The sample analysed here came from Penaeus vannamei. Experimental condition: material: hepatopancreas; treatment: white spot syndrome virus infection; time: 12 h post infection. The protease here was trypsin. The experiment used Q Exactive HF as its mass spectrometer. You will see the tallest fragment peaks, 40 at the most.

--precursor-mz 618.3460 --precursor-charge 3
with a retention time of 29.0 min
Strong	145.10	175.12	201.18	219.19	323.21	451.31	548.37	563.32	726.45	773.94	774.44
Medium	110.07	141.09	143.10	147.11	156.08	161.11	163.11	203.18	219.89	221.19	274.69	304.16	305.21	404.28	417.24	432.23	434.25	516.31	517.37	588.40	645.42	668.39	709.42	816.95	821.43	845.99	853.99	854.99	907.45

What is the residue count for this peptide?
Length: 11 residues.

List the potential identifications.
(itraq8)-VIATM(ox)EENPPK(itraq8)
Conf.: very strong

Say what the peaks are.
274.69 = y2++, 323.21 = y3++, 404.28 = b1+, 451.31 = y1+, 517.37 = b2+, 548.37 = y2+, 588.40 = b3+, 645.42 = y3+

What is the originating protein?
Signal peptidase complex subunit 2 (C7M84_006251, A0A3R7PKZ7), residues 5 to 15.